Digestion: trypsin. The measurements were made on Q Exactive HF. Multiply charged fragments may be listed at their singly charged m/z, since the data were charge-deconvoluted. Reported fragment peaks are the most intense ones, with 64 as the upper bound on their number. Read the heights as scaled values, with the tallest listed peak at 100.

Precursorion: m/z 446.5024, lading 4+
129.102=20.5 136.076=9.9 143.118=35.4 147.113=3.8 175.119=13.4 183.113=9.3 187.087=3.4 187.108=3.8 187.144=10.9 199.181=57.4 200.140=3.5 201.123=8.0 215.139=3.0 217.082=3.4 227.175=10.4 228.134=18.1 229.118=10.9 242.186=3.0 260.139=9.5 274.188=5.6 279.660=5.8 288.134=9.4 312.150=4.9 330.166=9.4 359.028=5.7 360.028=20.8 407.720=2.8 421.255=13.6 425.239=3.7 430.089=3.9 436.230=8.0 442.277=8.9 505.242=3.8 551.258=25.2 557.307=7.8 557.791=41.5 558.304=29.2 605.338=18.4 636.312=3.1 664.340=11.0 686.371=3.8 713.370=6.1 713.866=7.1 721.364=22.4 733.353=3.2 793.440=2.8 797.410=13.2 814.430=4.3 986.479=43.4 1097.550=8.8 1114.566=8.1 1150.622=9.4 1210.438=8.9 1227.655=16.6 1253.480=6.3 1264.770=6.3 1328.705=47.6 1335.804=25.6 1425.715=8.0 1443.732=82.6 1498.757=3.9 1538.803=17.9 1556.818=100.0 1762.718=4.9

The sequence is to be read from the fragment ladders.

Converting the precursor at m/z 446.5024 (4+) to neutral mass gives 1781.980 Da.

y series | from C-terminus | start H2O + H+ (19.018):
y1 175.119: +156.101 = R
y2 274.188: +99.069 = V
y3 421.255: +147.067 = F
y5 686.371: +265.116 = a mass that would fit H + Q
y6 814.430: +128.059 = Q
y8 986.479: +172.049 = a mass that would fit D + G
y9 1114.566: +128.087 = K
y10 1227.655: +113.089 = L/I
y11 1328.705: +101.050 = T
y12 1443.732: +115.027 = D
y13 1556.818: +113.086 = L/I
Step from the final y ion to the whole peptide (MH+): 226.17 = a mass that would fit L/I + L/I

From these steps alone: [gap 226.17]LDTLK[gap 172.049]Q[gap 265.116]FVR. L stands for leucine or isoleucine, which have the same mass.

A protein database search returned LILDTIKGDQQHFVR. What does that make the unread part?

LI accounts for the 226.17 gap (calc. 226.168).
GD accounts for the 172.049 gap (calc. 172.048).
QH accounts for the 265.116 gap (calc. 265.117).
Whole peptide: calculated 1781.979 Da, measured 1781.980.

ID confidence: firm, 99%
Identified fragments: y1 = 175.119; int(TI-CO) = 187.144; a2 = 199.181; int(LD-CO) = 201.123; int(TI) = 215.139; int(DT) = 217.082; b2 = 227.175; int(LD) = 229.118; int(IK) = 242.186; y2 = 274.188; y4++ = 279.660; int(LDT) = 330.166; y6++ = 407.720; y3 = 421.255; y14+++ = 557.307; y9++ = 557.791; y5 = 686.371; y12-H2O++ = 713.370; y12-H2O++ iso1 = 713.866; y6-NH3 = 797.410; y6 = 814.430; y8 = 986.479; y9-NH3 = 1097.550; y9 = 1114.566; y10 = 1227.655; y11 = 1328.705; y12-H2O = 1425.715; y12 = 1443.732; y13-H2O = 1538.803; y13 = 1556.818